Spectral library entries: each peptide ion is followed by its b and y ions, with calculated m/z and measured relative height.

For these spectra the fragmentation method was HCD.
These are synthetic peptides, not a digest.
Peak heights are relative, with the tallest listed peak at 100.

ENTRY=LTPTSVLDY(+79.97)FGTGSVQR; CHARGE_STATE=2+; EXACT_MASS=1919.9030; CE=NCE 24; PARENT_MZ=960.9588
m/z (Th)|Abund|Annotation
175.12|2|y1
215.14|2|b2
303.18|2|y2
489.28|2|y4
500.27|1|b5
546.30|4|y5
599.34|5|b6
647.35|2|y6
704.37|6|y7
712.42|2|b7
827.45|1|b8
851.44|6|y8
853.89|100|y15++
904.42|4|y16++
1070.48|2|b9
1094.47|5|y9
1209.49|11|y10
1217.55|1|b10
1322.58|16|y11
1421.65|3|y12
1508.68|3|y13
1706.78|2|y15

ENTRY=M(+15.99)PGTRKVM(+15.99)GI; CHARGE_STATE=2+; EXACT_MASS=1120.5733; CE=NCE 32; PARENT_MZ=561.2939
m/z (Th)|Abund|Annotation
132.10|10|y1
189.12|29|y2
245.10|35|b2
302.12|10|b3
336.16|47|y3
393.72|26|b7++
439.25|40|y8++
467.24|50|b8++
487.78|100|y9++
495.75|26|b9++
687.36|21|b6
719.42|11|y6
786.43|56|b7
820.47|22|y7
877.49|62|y8
974.55|54|y9

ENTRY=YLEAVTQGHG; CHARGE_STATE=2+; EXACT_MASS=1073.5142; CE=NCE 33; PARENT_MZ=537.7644
m/z (Th)|Abund|Annotation
213.10|28|y2
270.12|36|y3
277.15|50|b2
398.18|15|y4
406.20|19|b3
477.23|6|b4
499.23|61|y5
598.29|28|y6
669.33|54|y7
798.37|100|y8
911.46|17|y9

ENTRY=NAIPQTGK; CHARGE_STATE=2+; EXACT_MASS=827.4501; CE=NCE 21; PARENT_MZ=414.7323
m/z (Th)|Abund|Annotation
186.09|28|b2
265.65|5|y5++
299.17|35|b3
305.18|3|y3
322.19|3|y6++
530.29|100|y5
643.38|24|y6
714.41|3|y7

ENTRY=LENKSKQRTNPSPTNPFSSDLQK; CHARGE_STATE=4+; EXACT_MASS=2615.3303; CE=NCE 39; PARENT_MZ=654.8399
m/z (Th)|Abund|Annotation
147.11|72|y1
243.13|29|b2
275.17|22|y2
357.18|15|b3
388.26|28|y3
400.55|8|b10+++
461.24|22|y8++
461.92|9|b12+++
485.27|8|b4
494.27|7|b13+++
503.28|9|y4
572.30|10|b5
590.31|24|y5
600.33|48|b10++
648.85|14|b11++
677.35|100|y6
692.37|58|b12++
791.42|24|b14++
824.41|38|y7
848.44|58|b15++
921.47|42|y8
1199.65|10|b10

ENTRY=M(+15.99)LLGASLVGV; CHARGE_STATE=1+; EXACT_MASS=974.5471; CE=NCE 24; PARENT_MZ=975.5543
m/z (Th)|Abund|Annotation
261.13|3|b2
374.21|6|b3
431.23|3|b4
502.27|21|b5
545.33|2|y6
589.30|17|b6
602.35|10|y7
702.39|40|b7
715.43|10|y8
801.45|100|b8
858.48|16|b9

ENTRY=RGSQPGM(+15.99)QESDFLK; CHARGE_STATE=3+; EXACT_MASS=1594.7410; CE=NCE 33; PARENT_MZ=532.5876
m/z (Th)|Abund|Annotation
147.11|15|y1
214.13|1|b2
215.11|4|b4++
260.20|8|y2
263.64|10|b5++
292.15|19|b6++
301.16|4|b3
365.67|7|b7++
407.27|11|y3
429.22|100|b4
494.22|2|b9++
507.23|2|y8++
522.29|4|y4
526.27|1|b5
583.29|47|b6
584.27|18|y10++
609.32|22|y5
730.33|10|b7
738.37|17|y6
858.39|2|b8
866.43|13|y7
1013.46|4|y8
1070.48|3|y9